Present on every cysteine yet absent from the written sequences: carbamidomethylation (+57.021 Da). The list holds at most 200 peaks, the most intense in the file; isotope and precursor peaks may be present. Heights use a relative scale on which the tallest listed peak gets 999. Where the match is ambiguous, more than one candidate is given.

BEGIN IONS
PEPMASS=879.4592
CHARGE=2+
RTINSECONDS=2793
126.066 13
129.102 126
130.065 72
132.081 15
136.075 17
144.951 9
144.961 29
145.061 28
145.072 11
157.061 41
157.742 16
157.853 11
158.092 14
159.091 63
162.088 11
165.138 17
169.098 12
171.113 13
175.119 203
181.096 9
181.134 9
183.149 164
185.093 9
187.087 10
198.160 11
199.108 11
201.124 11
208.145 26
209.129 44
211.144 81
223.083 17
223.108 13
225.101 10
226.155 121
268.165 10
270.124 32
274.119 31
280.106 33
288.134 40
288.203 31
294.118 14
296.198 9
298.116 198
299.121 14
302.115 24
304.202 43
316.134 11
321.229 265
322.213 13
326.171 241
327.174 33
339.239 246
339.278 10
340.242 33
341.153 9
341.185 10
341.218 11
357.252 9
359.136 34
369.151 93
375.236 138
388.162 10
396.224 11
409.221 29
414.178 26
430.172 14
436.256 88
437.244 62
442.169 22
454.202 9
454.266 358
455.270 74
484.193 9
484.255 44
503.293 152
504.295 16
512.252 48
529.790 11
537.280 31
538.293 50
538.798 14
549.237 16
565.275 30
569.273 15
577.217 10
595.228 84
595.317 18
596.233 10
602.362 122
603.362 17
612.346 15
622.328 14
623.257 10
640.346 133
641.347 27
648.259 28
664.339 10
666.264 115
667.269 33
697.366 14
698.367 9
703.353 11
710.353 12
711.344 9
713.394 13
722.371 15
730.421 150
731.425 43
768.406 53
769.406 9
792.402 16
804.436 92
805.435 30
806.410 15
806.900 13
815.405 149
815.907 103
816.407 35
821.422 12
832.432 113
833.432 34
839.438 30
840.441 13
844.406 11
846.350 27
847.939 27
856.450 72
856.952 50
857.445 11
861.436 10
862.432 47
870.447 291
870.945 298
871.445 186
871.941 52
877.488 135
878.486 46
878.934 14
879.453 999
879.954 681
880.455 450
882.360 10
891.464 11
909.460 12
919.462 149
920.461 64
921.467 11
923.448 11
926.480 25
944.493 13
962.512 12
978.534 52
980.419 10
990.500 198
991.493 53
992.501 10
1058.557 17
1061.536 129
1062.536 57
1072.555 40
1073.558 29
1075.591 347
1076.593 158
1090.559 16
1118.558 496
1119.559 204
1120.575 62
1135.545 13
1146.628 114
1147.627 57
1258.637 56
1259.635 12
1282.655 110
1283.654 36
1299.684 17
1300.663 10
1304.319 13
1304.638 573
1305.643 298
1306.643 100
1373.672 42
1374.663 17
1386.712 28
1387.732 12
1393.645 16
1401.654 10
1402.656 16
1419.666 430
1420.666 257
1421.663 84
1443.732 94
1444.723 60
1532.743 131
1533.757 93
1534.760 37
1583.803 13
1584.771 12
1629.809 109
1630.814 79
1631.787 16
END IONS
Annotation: y1-NH3 at 158.09, immonium W at 159.09, internal-PA at 169.10, internal-AV at 171.11, y1 at 175.12, internal-PI-CO at 183.15, a2 at 198.16, b2-H2O at 208.15, b2-NH3 at 209.13, internal-PI at 211.14, b2 at 226.16, internal-PAV at 268.17, internal-DW-CO at 274.12, internal-DW at 302.12, b3-H2O at 321.23, b3-NH3 at 322.21, internal-PID at 326.17, internal-PID iso1 at 327.17, b3 at 339.24, b3 iso1 at 340.24, internal-DWG at 359.14, internal-PAVQ at 396.22, y3 at 409.22, internal-DWGA at 430.17, b4-H2O at 436.26, b4 at 454.27, b4 iso1 at 455.27, internal-PIDW at 512.25, y4 at 537.28, internal-PIDWG at 569.27, a5 at 612.35, b5-H2O at 622.33, b5 at 640.35, b5 iso1 at 641.35, b6 at 697.37, b6 iso1 at 698.37, b14-NH3^2+ at 710.35, b7 at 768.41, b7 iso1 at 769.41, b15^2+ at 792.40, y7 at 804.44, y7 iso1 at 805.44, y15^2+ at 815.41, y15^2+ iso1 at 815.91, y15^2+ iso2 at 816.41, b8 at 839.44, b8 iso1 at 840.44, precursor-H2O^2+ at 870.45, precursor-H2O^2+ iso1 at 870.95, precursor-H2O^2+ iso2 at 871.45, precursor-H2O^2+ iso3 at 871.94, precursor^2+ at 879.45, precursor^2+ iso1 at 879.95, precursor^2+ iso2 at 880.46, y8 at 919.46, y8 iso1 at 920.46, y8 iso2 at 921.47, y9 at 990.50, y10 at 1061.54, y10 iso1 at 1062.54, y11 at 1118.56, y11 iso1 at 1119.56, y12 at 1304.64, y12 iso1 at 1305.64, y12 iso2 at 1306.64, y13-H2O at 1401.65, y13 at 1419.67, y13 iso1 at 1420.67, y13 iso2 at 1421.66, y14 at 1532.74, y14 iso1 at 1533.76, y14 iso2 at 1534.76, y15 at 1629.81, y15 iso1 at 1630.81
Best match: KPIDWGAAS[Formyl]PAVQSFR [0.25]; KPIDWGAASPAVQS[Formyl]FR [0.20]

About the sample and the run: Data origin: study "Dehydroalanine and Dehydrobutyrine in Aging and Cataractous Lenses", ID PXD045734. The sample derives from Homo sapiens. Conditions of this sample: material: lens fiber cells; extract: urea-insoluble fraction; lens region: inner nucleus. Protein digestion was performed with trypsin. The measurements used Q Exactive as the mass spectrometer and HCD for fragmentation.